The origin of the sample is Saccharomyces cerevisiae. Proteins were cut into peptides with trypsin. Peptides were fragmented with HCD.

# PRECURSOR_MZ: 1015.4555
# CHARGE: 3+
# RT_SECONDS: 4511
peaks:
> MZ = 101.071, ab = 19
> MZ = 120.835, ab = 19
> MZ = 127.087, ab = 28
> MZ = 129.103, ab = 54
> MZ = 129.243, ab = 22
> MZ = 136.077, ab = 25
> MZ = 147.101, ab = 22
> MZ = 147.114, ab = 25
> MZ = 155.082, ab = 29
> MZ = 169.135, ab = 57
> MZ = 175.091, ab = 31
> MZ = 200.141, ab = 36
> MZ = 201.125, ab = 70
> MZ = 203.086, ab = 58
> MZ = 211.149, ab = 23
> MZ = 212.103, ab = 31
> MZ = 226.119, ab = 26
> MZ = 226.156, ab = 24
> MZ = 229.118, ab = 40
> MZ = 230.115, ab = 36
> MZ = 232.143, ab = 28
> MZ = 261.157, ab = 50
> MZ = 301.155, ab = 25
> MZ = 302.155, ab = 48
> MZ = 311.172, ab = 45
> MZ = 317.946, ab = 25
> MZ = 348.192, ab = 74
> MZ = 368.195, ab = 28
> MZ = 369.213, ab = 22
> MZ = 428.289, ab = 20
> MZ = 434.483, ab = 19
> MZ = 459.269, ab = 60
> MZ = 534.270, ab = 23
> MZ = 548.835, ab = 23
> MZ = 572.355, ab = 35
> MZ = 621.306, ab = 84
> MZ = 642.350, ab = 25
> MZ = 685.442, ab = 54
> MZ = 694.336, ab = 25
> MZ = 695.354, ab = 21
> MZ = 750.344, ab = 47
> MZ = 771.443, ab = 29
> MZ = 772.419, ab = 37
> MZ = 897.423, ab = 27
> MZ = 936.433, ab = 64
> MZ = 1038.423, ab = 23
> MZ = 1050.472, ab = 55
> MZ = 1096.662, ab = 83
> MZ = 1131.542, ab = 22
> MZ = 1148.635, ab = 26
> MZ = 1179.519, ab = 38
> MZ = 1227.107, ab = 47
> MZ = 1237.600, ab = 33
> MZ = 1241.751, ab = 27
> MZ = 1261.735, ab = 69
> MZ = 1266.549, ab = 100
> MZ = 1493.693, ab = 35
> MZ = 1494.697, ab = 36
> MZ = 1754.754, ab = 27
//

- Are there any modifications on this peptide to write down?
  No modifications to list.

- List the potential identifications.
  1) AMVTQYGMSDDVGPVNLSENWESWSNK (confidence 0.99)

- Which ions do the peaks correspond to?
  1266.55 -> y10; 621.31 -> y5; 348.19 -> y3; 936.43 -> y7; 203.09 -> b2; 1050.47 -> y8; 129.10 -> y1-H2O; 261.16 -> y2; 302.16 -> b3; 750.34 -> y6; 311.17 -> internal PVN; 1179.52 -> y9; 1494.70 -> y12+i; 1493.69 -> y12; 175.09 -> a2; 368.20 -> internal GPVN; 136.08 -> Y immonium; 147.11 -> y1; 694.34 -> b6; 534.27 -> y4; 101.07 -> Q immonium

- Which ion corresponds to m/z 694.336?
  m/z 694.336, ion b6, the first 6 residues (AMVTQY), charge 1+.

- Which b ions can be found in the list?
  b2, b3 and b6.

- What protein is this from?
  Mitochondrial inner membrane i-AAA protease supercomplex subunit YME1 (YME1, P32795), residues 628 to 654.

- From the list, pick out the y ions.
  y1, y2, y3, y4, y5, y6, y7, y8, y9, y10 and y12.